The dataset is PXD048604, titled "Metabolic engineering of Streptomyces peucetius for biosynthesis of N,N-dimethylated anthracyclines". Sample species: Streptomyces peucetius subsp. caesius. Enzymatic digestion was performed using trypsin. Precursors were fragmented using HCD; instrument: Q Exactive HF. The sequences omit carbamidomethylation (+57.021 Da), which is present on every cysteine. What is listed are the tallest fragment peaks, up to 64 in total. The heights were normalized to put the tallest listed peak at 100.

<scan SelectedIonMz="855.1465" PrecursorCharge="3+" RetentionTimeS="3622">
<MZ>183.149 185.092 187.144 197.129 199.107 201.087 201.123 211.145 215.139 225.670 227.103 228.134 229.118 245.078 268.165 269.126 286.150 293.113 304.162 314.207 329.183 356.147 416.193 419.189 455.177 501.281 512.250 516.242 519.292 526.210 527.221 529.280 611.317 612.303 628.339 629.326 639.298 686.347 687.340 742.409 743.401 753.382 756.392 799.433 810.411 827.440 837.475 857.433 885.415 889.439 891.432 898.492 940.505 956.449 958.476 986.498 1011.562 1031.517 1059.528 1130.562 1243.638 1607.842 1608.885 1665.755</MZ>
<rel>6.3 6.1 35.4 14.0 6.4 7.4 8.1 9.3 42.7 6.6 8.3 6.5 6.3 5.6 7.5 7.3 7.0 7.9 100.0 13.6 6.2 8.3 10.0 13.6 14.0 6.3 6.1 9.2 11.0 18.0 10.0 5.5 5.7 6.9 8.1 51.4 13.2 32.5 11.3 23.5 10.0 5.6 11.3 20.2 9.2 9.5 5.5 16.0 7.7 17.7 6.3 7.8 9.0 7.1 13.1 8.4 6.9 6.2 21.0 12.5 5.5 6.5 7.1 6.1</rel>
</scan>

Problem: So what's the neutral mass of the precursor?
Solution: With 1.00728 as the proton mass, (m/z − 1.00728) × 3 = 2562.418 Da.

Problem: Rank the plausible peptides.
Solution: TLVWTAGVKPAPVLATTDLPLN(deam)ER (0.99)

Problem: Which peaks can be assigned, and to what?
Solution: 183.15 = int. LP-CO, 187.14 = a2, 197.13 = b2-H2O, 201.12 = int. DL-CO, 211.15 = int. LP, 215.14 = b2, 228.13 = int. AGV, 229.12 = int. DL, 245.08 = int. N(deam)E, 268.17 = int. APV, 286.15 = y2-H2O, 304.16 = y2, 314.21 = b3, 329.18 = int. TAGV, 416.19 = int. WTAG, 419.19 = y3, 611.32 = y5-H2O, 612.30 = y5-NH3, 629.33 = y5, 742.41 = y6, 857.43 = y7, 958.48 = y8, 1059.53 = y9, 1130.56 = y10, 1243.64 = y11, 1607.84 = y15

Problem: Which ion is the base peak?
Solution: For m/z 304.162, the assignment is y2: the last 2 residues (ER), charge 1+.